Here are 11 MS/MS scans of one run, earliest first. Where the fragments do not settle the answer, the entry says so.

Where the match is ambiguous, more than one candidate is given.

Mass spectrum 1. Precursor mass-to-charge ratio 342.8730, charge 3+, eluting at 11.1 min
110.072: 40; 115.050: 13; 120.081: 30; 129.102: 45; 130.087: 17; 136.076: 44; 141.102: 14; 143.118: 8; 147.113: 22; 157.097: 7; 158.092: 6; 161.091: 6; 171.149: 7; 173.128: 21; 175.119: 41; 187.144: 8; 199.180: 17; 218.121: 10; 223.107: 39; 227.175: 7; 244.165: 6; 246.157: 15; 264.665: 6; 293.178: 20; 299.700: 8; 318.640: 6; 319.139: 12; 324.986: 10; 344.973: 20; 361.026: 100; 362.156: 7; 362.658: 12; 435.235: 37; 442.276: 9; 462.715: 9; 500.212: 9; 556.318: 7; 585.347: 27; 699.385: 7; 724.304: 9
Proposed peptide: QLSLGGAKPR
ID confidence: 0.60
Neutral mass: 1025.597 Da
Identified fragments:
110.072: 40 [?]; 115.050: 13 [?]; 120.081: 30 [?]; 129.102: 45 [?]; 130.087: 17 [?]; 136.076: 44 [?]; 141.102: 14 [?]; 143.118: 8 [?]; 147.113: 22 [?]; 157.097: 7 [?]; 158.092: 6 [y1-NH3]; 161.091: 6 [?]; 171.149: 7 [?]; 173.128: 21 [?]; 175.119: 41 [y1]; 187.144: 8 [?]; 199.180: 17 [?]; 218.121: 10 [?]; 223.107: 39 [?]; 227.175: 7 [?]; 244.165: 6 [?]; 246.157: 15 [?]; 264.665: 6 [y5^2]; 293.178: 20 [y6^2]; 299.700: 8 [?]; 318.640: 6 [?]; 319.139: 12 [?]; 324.986: 10 [?]; 344.973: 20 [?]; 361.026: 100 [?]; 362.156: 7 [?]; 362.658: 12 [?]; 435.235: 37 [?]; 442.276: 9 [?]; 462.715: 9 [?]; 500.212: 9 [?]; 556.318: 7 [?]; 585.347: 27 [y6]; 699.385: 7 [?]; 724.304: 9 [?]

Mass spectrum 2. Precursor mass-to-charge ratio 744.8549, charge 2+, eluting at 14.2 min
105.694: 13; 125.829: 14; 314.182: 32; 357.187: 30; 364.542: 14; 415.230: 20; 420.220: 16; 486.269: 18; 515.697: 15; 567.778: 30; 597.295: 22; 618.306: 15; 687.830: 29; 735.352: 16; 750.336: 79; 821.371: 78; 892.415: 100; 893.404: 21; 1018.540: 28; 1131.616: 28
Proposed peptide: (-17.03)-QAATK(+114.04)AAGASDSGTR
ID confidence: 0.90
Monoisotopic mass: 1487.6964 Da | Source protein: (thale cress) hypothetical protein (At3g04470, A0A384KM82) | Position in protein: 619-633 | Neutral mass: 1487.695 Da | Order taken from the database: Q1-A3, G8-D11, S12-R15
Identified fragments:
105.694: 13 [?]; 125.829: 14 [?]; 314.182: 32 [internal-K(+114.04)A]; 357.187: 30 [?]; 364.542: 14 [?]; 415.230: 20 [internal-ATK(+114.04)]; 420.220: 16 [y4]; 486.269: 18 [internal-AATK(+114.04)]; 515.697: 15 [?]; 567.778: 30 [y11^2]; 597.295: 22 [b5]; 618.306: 15 [y12^2]; 687.830: 29 [?]; 735.352: 16 [?]; 750.336: 79 [y8]; 821.371: 78 [y9]; 892.415: 100 [y10]; 893.404: 21 [?]; 1018.540: 28 [?]; 1131.616: 28 [?]

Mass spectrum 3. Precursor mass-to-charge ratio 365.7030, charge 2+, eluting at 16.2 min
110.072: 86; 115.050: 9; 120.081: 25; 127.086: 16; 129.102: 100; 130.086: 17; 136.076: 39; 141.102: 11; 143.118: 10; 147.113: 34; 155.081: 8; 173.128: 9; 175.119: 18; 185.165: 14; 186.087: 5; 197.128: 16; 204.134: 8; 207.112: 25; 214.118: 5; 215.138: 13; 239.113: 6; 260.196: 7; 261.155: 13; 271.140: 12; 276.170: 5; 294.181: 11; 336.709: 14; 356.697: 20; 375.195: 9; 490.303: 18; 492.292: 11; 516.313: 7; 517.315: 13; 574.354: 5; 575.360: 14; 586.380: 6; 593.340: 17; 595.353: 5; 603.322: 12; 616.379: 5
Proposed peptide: HKFGGGK
ID confidence: 0.65
Neutral mass: 729.391 Da
Identified fragments:
110.072: 86 [immonium H]; 115.050: 9 [?]; 120.081: 25 [immonium F]; 127.086: 16 [?]; 129.102: 100 [y1-H2O]; 130.086: 17 [y1-NH3]; 136.076: 39 [?]; 141.102: 11 [?]; 143.118: 10 [?]; 147.113: 34 [y1]; 155.081: 8 [?]; 173.128: 9 [?]; 175.119: 18 [?]; 185.165: 14 [?]; 186.087: 5 [?]; 197.128: 16 [?]; 204.134: 8 [y2]; 207.112: 25 [?]; 214.118: 5 [?]; 215.138: 13 [?]; 239.113: 6 [?]; 260.196: 7 [?]; 261.155: 13 [y3]; 271.140: 12 [?]; 276.170: 5 [?]; 294.181: 11 [?]; 336.709: 14 [?]; 356.697: 20 [precursor-H2O^2]; 375.195: 9 [?]; 490.303: 18 [?]; 492.292: 11 [?]; 516.313: 7 [?]; 517.315: 13 [?]; 574.354: 5 [?]; 575.360: 14 [?]; 586.380: 6 [?]; 593.340: 17 [y6]; 595.353: 5 [?]; 603.322: 12 [?]; 616.379: 5 [?]

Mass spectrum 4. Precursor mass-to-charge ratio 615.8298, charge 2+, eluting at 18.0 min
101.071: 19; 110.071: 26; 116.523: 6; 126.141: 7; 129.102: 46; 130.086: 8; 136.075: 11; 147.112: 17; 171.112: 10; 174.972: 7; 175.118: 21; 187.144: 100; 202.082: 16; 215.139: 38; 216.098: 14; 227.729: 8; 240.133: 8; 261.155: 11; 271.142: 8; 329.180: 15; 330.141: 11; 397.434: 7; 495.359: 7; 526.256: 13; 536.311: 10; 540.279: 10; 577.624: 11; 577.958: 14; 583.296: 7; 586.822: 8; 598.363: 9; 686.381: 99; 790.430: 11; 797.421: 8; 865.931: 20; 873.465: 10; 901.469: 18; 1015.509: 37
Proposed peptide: unknown
Neutral mass: 1229.645 Da

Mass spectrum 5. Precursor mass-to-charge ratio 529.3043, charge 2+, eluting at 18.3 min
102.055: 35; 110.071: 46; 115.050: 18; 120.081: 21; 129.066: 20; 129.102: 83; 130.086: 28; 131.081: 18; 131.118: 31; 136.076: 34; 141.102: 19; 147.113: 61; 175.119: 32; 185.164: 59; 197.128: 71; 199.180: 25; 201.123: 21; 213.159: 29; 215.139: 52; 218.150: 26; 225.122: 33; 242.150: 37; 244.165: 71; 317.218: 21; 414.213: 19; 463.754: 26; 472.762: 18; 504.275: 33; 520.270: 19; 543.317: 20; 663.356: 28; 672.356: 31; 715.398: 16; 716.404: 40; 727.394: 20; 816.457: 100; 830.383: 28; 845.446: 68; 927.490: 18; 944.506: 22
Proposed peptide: IQGSQNIVAK
ID confidence: 0.90
Monoisotopic mass: 1056.5928 Da | Neutral mass: 1056.594 Da | Order taken from the database: G3-I7
Identified fragments:
102.055: 35 [?]; 110.071: 46 [?]; 115.050: 18 [?]; 120.081: 21 [?]; 129.066: 20 [?]; 129.102: 83 [y1-H2O]; 130.086: 28 [y1-NH3]; 131.081: 18 [?]; 131.118: 31 [?]; 136.076: 34 [?]; 141.102: 19 [?]; 147.113: 61 [y1]; 175.119: 32 [?]; 185.164: 59 [?]; 197.128: 71 [?]; 199.180: 25 [?]; 201.123: 21 [y2-NH3]; 213.159: 29 [?]; 215.139: 52 [?]; 218.150: 26 [y2]; 225.122: 33 [b2-NH3]; 242.150: 37 [b2]; 244.165: 71 [?]; 317.218: 21 [y3]; 414.213: 19 [?]; 463.754: 26 [y9-H2O^2]; 472.762: 18 [y9^2]; 504.275: 33 [?]; 520.270: 19 [?]; 543.317: 20 [?]; 663.356: 28 [?]; 672.356: 31 [?]; 715.398: 16 [?]; 716.404: 40 [?]; 727.394: 20 [?]; 816.457: 100 [y8]; 830.383: 28 [?]; 845.446: 68 [?]; 927.490: 18 [y9-NH3]; 944.506: 22 [?]

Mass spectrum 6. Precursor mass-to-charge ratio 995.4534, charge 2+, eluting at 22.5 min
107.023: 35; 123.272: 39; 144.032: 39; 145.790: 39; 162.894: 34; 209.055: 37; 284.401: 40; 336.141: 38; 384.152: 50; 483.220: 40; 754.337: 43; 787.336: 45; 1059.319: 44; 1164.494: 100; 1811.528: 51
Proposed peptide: (-17.03)-QTGNVTK(+114.04)GQTDTDESSPK
ID confidence: 0.50
Neutral mass: 1988.892 Da
Identified fragments:
107.023: 35 [?]; 123.272: 39 [?]; 144.032: 39 [?]; 145.790: 39 [?]; 162.894: 34 [?]; 209.055: 37 [?]; 284.401: 40 [?]; 336.141: 38 [?]; 384.152: 50 [b4]; 483.220: 40 [b5]; 754.337: 43 [y13^2]; 787.336: 45 [?]; 1059.319: 44 [?]; 1164.494: 100 [y11]; 1811.528: 51 [?]

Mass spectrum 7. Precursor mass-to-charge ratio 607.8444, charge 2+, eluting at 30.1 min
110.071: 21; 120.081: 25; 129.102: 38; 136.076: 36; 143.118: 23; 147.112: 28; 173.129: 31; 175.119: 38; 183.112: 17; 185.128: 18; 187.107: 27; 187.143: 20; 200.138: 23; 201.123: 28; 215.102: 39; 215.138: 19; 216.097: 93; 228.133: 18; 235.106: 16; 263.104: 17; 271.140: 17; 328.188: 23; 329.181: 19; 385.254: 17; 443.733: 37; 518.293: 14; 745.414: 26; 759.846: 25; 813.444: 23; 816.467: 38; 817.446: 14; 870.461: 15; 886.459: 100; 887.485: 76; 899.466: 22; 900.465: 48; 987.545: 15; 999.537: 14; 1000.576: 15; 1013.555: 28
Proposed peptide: DVIAAVQK(+114.04)EK
ID confidence: 0.70
Neutral mass: 1213.674 Da
Identified fragments:
110.071: 21 [?]; 120.081: 25 [?]; 129.102: 38 [y1-H2O]; 136.076: 36 [?]; 143.118: 23 [?]; 147.112: 28 [y1]; 173.129: 31 [?]; 175.119: 38 [?]; 183.112: 17 [?]; 185.128: 18 [?]; 187.107: 27 [a2]; 187.143: 20 [?]; 200.138: 23 [?]; 201.123: 28 [?]; 215.102: 39 [b2]; 215.138: 19 [?]; 216.097: 93 [?]; 228.133: 18 [?]; 235.106: 16 [?]; 263.104: 17 [?]; 271.140: 17 [?]; 328.188: 23 [b3]; 329.181: 19 [?]; 385.254: 17 [?]; 443.733: 37 [?]; 518.293: 14 [y3]; 745.414: 26 [y5]; 759.846: 25 [?]; 813.444: 23 [?]; 816.467: 38 [y6]; 817.446: 14 [?]; 870.461: 15 [y7-NH3]; 886.459: 100 [?]; 887.485: 76 [y7]; 899.466: 22 [?]; 900.465: 48 [?]; 987.545: 15 [?]; 999.537: 14 [?]; 1000.576: 15 [y8]; 1013.555: 28 [?]

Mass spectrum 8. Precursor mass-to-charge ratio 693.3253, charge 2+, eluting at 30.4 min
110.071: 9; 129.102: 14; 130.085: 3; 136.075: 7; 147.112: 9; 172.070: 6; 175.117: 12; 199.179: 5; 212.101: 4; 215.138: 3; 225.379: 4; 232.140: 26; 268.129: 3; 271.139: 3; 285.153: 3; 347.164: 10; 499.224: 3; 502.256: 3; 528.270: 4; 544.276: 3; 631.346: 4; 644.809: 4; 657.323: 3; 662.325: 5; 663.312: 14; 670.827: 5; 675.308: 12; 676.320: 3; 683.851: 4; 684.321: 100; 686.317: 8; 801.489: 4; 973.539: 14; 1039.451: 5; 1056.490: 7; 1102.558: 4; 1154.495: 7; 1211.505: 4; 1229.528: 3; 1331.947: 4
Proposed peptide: no peptide assigned
Neutral mass: 1384.636 Da

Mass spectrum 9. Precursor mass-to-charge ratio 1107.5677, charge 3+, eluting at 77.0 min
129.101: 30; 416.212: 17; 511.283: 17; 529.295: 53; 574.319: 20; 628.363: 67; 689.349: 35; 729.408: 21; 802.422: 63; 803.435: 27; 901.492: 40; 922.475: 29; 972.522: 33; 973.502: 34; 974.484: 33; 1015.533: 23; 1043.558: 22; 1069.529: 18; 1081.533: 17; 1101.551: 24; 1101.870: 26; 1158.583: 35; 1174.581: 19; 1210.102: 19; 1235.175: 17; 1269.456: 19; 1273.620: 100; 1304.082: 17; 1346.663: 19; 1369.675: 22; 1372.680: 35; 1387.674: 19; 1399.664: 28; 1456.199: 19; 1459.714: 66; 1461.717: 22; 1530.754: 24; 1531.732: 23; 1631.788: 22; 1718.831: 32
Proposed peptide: no confident match
Neutral mass: 3319.681 Da

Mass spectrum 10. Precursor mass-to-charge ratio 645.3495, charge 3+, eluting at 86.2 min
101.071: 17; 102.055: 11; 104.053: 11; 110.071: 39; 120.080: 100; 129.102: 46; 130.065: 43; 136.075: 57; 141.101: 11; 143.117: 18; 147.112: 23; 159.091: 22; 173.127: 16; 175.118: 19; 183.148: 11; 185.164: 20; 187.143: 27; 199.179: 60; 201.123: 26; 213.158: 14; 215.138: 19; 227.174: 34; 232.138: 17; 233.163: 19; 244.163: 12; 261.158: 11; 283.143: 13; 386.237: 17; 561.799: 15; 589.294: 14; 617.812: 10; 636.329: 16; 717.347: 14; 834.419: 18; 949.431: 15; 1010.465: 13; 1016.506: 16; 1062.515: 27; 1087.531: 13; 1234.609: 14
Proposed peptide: unknown
Neutral mass: 1933.027 Da

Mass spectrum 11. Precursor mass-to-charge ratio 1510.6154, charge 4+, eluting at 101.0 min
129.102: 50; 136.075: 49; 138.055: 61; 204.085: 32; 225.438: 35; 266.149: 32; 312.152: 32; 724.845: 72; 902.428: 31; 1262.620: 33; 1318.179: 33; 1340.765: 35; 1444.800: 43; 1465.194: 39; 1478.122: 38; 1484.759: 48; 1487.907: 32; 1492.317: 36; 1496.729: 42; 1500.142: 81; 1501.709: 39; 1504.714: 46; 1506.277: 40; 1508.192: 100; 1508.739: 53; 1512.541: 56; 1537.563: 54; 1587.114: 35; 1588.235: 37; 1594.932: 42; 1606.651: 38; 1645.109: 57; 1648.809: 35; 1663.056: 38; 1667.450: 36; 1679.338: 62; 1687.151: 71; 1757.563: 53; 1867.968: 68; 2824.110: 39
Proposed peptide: unknown
Neutral mass: 6038.432 Da

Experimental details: The sample was prepared from Arabidopsis thaliana. Urea lysis, filter-aided trypsin digestion, K-ε-GG immunoaffinity enrichment of ubiquitinated peptides, label-free; EASY-nLC 1200 C18 115 min gradient, Q Exactive Plus, data-dependent TOP15. Digest: trypsin. MS/MS on Q Exactive Plus, fragmentation by HCD.